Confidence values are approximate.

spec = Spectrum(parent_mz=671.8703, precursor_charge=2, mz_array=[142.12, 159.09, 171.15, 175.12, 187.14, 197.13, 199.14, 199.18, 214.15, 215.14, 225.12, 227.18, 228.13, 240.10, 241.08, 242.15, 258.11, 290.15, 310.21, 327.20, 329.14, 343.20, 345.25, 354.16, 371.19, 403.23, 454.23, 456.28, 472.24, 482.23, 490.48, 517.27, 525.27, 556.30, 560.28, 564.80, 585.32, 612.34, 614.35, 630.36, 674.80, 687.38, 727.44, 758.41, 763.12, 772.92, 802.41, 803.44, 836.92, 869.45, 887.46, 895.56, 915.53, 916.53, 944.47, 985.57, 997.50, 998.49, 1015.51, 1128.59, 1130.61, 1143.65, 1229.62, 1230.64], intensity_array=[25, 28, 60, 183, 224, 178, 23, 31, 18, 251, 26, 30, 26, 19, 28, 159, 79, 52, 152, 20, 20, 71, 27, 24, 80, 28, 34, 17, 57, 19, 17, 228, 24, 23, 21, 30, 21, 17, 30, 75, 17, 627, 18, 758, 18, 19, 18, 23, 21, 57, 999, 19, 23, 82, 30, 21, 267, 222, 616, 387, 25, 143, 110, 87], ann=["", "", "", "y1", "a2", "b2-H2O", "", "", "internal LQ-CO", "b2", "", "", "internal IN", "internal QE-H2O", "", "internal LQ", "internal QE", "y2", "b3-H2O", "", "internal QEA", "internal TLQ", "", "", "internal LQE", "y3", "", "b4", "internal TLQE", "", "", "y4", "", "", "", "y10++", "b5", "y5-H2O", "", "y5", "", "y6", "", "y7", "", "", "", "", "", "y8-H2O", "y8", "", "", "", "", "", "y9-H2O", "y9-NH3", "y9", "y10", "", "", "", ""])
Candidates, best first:
* ITLQEAGINLDR, 0.99
Chemical formula: C57H99N17O20 | Precursor error: +0.6 ppm | Taxon: Escherichia coli | Precursor neutral mass: 1341.726 Da | Cleavage: one end was not made by the enzyme | Order not fixed by the main ion series: I1-T2

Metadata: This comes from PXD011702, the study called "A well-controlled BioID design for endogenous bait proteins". Organism: Homo sapiens. The sample: strain: HCT116; material: cells; treatment: doxorubicin and biotin; dose: doxorubicin 1 µM; biotin 50 µM; time: 24 h; medium: McCoy's 5A with dialyzed FBS; extract: streptavidin enrichment of biotinylated proteins. Proteins were proteolysed with trypsin. These spectra were measured on Q Exactive. The peak lists were processed by MaxQuant, which moves fragments of known charge to their 1+ m/z.